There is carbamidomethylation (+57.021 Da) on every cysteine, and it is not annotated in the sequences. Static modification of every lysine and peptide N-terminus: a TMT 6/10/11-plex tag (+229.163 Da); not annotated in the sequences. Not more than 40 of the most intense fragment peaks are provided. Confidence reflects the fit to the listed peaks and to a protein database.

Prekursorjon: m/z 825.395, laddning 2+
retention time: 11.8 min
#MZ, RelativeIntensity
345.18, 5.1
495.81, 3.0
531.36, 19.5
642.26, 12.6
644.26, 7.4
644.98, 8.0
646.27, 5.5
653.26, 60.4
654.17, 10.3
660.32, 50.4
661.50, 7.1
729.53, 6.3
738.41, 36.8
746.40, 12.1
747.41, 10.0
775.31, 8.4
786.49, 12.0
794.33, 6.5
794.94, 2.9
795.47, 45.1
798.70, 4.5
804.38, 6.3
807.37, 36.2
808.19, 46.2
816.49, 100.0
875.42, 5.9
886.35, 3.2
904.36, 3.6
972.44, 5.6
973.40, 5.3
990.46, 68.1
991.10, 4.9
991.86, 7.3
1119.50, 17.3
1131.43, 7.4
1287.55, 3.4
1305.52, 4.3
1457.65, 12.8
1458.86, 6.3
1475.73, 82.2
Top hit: DNMREDEGLADR
Confidence: secure
PTMs: only the fixed ones
Molecular formula: C62[13C]4H109N20[15N]O26S
Explained intensity: 70%
Backbone bonds with an ion: 6 of 11
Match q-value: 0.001
Protein's organism: Escherichia coli
Measured neutral mass: 1648.775 Da
Annotated peaks: precursor-18^2 (816.49), b11 (1475.73), b6 (990.46), y11^2 (653.26), y6 (660.32), b11^2 (738.41), y5 (531.36), b7 (1119.50), b11-18 (1457.65), y6-18 (642.26), b4 (746.40), y7 (775.31), y11-18^2 (644.26), y6 M+1 (661.50), b5 (875.42), b6-18 (972.44), b1 (345.18), y11 (1305.52), y8 (904.36), y11-18 (1287.55), y8-18 (886.35), b6^2 (495.81)

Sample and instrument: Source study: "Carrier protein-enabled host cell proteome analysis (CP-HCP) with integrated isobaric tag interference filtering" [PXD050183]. The sample was prepared from Escherichia coli. The protease used was trypsin. The peptide ions were fragmented by CID; the mass spectrometer was Orbitrap Fusion. Fragments were measured at unit resolution, so match them within 0.5 m/z.